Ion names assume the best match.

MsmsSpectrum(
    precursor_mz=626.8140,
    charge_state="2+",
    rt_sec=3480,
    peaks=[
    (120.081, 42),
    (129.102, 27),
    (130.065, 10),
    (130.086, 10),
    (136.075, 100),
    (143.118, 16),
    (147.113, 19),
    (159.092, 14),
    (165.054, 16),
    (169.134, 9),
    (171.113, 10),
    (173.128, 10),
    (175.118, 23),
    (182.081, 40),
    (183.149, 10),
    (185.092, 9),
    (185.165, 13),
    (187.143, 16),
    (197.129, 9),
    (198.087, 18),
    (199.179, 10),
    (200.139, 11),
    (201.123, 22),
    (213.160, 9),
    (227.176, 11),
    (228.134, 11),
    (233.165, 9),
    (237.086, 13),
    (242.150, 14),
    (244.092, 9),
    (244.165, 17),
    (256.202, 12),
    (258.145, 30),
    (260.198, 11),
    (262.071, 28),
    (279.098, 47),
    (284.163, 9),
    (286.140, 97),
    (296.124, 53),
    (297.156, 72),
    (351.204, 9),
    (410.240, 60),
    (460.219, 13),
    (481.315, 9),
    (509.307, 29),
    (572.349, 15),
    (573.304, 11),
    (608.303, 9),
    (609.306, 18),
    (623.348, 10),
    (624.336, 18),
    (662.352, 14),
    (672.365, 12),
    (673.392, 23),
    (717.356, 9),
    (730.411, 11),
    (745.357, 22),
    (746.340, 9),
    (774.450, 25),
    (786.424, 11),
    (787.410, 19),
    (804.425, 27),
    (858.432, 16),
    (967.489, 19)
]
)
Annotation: 136.075 is immonium Y, 286.140 is b_3, 297.156 is internal-PAQ, 410.240 is internal-PAQL, 296.124 is y_2, 279.098 is y_2-NH3, 182.081 is y_1, 258.145 is a_3, 509.307 is internal-PAQLV, 804.425 is y_7, 745.357 is b_7, 967.489 is y_8, 858.432 is b_8, 460.219 is internal-YPAQ, 623.348 is internal-PAQLVN, 717.356 is a_7
Ranked matches:
1. DGIYPAQLVNY (0.99)
Modifications: none | Precursor mass error: -0.1 ppm | Explained intensity: 48% | From protein: Huntingtin-interacting protein 1-related protein (HIP1R, O75146) | Residues the ladder does not order: D1-I3, P5-Q7

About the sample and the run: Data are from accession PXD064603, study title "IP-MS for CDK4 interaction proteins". Sample from Homo sapiens. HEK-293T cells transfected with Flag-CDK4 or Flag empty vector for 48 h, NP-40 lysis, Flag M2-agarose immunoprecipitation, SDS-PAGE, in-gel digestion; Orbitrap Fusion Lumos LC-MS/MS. Recorded for this sample: strain: HEK-293T; material: cells; genotype: Flag empty vector; treatment: anti-Flag immunoprecipitation; time: 48 h after transfection; extract: Flag M2-agarose pull-down, SDS-PAGE. The sample was digested using trypsin. Spectra were recorded on Orbitrap Fusion Lumos using HCD fragmentation.